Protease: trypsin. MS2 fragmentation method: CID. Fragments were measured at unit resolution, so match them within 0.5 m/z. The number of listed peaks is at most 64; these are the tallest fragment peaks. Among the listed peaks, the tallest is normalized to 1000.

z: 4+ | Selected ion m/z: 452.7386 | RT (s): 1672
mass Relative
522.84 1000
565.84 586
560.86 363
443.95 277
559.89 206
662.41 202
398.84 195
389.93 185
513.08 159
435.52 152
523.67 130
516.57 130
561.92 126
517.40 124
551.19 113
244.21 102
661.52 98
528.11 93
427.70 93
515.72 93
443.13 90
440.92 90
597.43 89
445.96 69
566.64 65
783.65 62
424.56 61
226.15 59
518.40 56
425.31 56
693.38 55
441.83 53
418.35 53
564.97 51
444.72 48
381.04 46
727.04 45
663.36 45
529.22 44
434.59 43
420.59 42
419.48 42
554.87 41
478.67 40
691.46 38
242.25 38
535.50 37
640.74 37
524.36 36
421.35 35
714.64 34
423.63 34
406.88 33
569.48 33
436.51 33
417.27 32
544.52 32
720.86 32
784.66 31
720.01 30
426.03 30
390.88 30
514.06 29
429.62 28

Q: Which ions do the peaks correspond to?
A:
244.21  y2+
528.11  y4+
389.93  y6++
398.84  y10+++
565.84  y14+++
242.25  b2+
515.72  b9++
427.70  b11+++
597.43  y10++ or b5-H2O+
529.22  y4+ iso1

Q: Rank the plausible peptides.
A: IKDEEASKELHFHPK - confident, 99%